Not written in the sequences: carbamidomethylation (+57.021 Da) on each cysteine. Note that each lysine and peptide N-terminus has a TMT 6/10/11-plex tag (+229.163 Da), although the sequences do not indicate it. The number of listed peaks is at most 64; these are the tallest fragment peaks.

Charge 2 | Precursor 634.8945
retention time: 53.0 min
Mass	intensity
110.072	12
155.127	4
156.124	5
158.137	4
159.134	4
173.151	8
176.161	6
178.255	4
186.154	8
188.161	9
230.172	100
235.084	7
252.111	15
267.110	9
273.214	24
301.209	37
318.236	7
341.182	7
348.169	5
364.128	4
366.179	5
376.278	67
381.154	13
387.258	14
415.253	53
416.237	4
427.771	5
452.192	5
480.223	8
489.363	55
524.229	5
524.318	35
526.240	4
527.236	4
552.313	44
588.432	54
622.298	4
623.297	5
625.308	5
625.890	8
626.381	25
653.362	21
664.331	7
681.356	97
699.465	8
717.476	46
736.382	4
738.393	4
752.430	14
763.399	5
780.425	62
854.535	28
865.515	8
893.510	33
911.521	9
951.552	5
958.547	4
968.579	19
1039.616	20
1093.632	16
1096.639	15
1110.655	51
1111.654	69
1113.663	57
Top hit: ANHEVIK (very strong)
Mods: only the fixed ones
Formula: C51[13C]8H99N13[15N]2O15
Intensity explained: 73%
Backbone bonds with an ion: 6 of 6
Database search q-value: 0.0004
Species: Desulfitobacterium hafniense
Neutral mass: 1267.774 Da
Stretches of unproven order: none
Ions assigned: tag ion (230.172) | b4 (681.356) | y1 (376.278) | b5 (780.425) | y2 (489.363) | y3 (588.432) | b2 (415.253) | y4 (717.476) | b3 (552.313) | b1 (301.209) | a3 (524.318) | b6 (893.510) | y5 (854.535) | prec-17(2+) (626.381) | a1 (273.214) | a4 (653.362) | y6 (968.579) | NH internal (252.111) | a5 (752.430) | a2 (387.258) | NHE internal (381.154) | imm H (110.072) | HE internal (267.110) | a6 (865.515) | y4-18 (699.465) | NHEV internal (480.223) | prec-18(2+) (625.890) | b4-17 (664.331) | b4(2+) (341.182) | HEV-18 internal (348.169) | y6-17 (951.552) | b5-17 (763.399) | HEV internal (366.179) | y5(2+) (427.771)

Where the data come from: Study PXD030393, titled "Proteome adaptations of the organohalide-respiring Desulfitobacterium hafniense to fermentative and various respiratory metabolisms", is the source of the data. The sample derives from Desulfitobacterium hafniense DCB-2. Peptides were produced with trypsin as the protease. Measured on Orbitrap Fusion Lumos (HCD).